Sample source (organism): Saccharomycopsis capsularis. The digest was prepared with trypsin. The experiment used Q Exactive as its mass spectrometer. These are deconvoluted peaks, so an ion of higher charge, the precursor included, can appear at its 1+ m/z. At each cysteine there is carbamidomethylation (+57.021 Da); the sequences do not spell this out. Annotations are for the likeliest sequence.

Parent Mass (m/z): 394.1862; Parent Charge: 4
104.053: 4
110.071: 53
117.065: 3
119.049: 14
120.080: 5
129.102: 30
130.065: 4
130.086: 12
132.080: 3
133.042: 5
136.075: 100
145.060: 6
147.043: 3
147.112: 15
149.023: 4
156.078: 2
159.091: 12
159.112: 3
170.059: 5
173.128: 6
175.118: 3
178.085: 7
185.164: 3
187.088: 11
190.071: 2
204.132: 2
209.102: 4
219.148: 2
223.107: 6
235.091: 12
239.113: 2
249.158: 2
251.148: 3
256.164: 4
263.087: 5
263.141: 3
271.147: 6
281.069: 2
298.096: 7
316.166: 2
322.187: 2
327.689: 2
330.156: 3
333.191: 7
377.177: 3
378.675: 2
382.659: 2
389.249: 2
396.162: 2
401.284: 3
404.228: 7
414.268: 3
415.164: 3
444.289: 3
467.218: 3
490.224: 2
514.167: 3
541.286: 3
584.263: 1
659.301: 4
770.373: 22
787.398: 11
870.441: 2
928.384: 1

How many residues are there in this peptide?
Its length is 13 residues.

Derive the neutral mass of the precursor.
The expression (m/z − 1.00728) × 4 evaluates to 1572.716 Da.

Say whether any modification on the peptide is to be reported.
No, nothing to report.

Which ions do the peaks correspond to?
147.112 [y1 +K] | 333.191 [y2 +W] | 404.228 [y3 +A] | 541.286 [y4 +H] | 271.147 [y4 2+] | 327.689 [y5 2+ +L] | 870.441 [y7 +TD] | 584.263 [y9 2+ +CH] | 129.102 [y1-H2O] | 130.086 [y1-NH3] | 316.166 [y2-NH3] | 223.107 [a2] | 117.065 [int SG-CO] | 145.060 [int SG] | 209.102 [int HA] | 239.113 [int HT] | 251.148 [int LH] | 298.096 [int CH] | 322.187 [int LHA] | 514.167 [int CHTD] | 110.071 [H immonium] | 133.042 [C(cam) immonium] | 136.075 [Y immonium] | 159.091 [W immonium]

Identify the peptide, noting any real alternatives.
YSGVCHTDLHAWK
Confidence: 99%

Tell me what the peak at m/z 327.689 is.
m/z 327.689 represents y5 2+, namely the last 5 residues (LHAWK), charge 2+.

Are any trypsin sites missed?
No.